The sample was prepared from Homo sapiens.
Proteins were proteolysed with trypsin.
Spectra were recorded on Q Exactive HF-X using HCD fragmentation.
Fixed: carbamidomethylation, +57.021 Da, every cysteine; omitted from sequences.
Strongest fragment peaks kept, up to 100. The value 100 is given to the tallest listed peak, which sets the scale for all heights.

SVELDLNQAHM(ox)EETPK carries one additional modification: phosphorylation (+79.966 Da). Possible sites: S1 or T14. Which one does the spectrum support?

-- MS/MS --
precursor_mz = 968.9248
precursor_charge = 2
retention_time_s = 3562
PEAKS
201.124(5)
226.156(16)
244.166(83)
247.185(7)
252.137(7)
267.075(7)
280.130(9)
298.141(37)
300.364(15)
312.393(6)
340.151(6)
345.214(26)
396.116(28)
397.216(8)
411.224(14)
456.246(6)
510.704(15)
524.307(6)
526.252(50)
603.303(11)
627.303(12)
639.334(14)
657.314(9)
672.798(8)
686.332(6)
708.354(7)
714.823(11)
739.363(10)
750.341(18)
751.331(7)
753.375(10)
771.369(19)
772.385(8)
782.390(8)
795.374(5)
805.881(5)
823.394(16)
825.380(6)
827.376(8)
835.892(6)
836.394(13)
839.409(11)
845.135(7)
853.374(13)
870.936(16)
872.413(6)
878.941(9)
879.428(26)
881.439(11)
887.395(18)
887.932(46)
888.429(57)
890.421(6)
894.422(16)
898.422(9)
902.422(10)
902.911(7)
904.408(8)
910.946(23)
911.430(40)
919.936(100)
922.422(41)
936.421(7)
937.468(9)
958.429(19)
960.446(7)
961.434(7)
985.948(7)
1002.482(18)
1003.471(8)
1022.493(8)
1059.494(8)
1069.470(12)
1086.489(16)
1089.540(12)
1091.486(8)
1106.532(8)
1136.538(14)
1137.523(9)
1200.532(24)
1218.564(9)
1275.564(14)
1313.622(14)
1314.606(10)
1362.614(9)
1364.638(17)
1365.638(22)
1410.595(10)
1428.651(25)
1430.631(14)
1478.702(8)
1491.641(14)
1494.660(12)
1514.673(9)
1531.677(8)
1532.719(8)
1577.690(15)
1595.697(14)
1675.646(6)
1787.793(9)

Agreement with y3 at 345.214, b3 at 396.116 and y12 at 1428.651 is found for S1 but not for T14. Result: site S1, S(ph)VELDLNQAHM(ox)EETPK.

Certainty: confident
Annotated peaks:
y2 244.17
y3 345.21
y5 603.30
y6 750.34
y7 887.40
y8 958.43
y9 1086.49
y10 1200.53
y11 1313.62
y11++ 657.31
y12 1428.65
y12++ 714.82
y13++ 771.37
y14++ 835.89
b2 267.08
b3 396.12
y2-H2O 226.16
y4-H2O 456.25
y7-CH4SO 823.39
y9-CH4SO 1022.49
y9-NH3 1069.47
y10-CH4SO 1136.54
y14-NH3++ 827.38
b3-H3PO4 298.14
b4-H3PO4 411.22
b5-H3PO4 526.25
b6-H3PO4 639.33
b7-H3PO4 753.38
b8-H3PO4 881.44
b10-H3PO4 1089.54
b13-H3PO4 1494.66
b14-H3PO4 1595.70
p-H3PO4++ 919.94